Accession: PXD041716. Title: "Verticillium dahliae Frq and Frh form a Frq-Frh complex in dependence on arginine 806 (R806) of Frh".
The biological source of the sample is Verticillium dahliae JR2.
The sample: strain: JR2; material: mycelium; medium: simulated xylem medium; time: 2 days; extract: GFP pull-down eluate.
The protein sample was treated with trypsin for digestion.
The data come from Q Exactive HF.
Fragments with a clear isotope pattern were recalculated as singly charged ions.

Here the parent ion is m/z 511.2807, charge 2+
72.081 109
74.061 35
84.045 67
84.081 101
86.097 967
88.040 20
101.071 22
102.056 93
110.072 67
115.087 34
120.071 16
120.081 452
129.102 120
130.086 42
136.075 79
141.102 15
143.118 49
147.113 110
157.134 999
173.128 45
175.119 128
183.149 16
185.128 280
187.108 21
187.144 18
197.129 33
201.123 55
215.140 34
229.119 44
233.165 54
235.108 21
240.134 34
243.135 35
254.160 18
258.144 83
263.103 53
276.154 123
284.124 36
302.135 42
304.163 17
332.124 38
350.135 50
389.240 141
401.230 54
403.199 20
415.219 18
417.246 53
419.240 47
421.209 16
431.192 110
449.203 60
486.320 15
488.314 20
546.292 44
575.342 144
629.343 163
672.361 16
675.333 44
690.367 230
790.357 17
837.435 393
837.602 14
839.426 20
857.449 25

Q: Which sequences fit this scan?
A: ALFDSVIEK (confidence 0.99)

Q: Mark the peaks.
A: 72.081 is Imm-V, 84.045 is Imm-E-H2O, 84.081 is Imm-K-NH3, 86.097 is Imm-L/I, 88.040 is Imm-D, 102.056 is Imm-E, 120.081 is Imm-F, 129.102 is y1-H2O, 130.086 is y1-NH3, 147.113 is y1, 157.134 is a2, 185.128 is b2, 187.108 is internal SV, 215.140 is internal IE-CO, 235.108 is internal FD-CO, 243.135 is internal IE, 258.144 is y2-H2O, 263.103 is internal FD, 276.154 is y2, 284.124 is internal DSV-H2O, 302.135 is internal DSV, 332.124 is internal FDS-H2O, 350.135 is internal FDS, 389.240 is y3, 415.219 is internal DSVI, 449.203 is internal FDSV, 575.342 is y5, 672.361 is y6-H2O, 690.367 is y6, 837.435 is y7

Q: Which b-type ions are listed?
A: b2.

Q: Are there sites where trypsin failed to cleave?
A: There are none.

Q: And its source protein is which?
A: beta-glucosidase (BJF96_g4595, A0A2J8ER79), residues 467 to 475.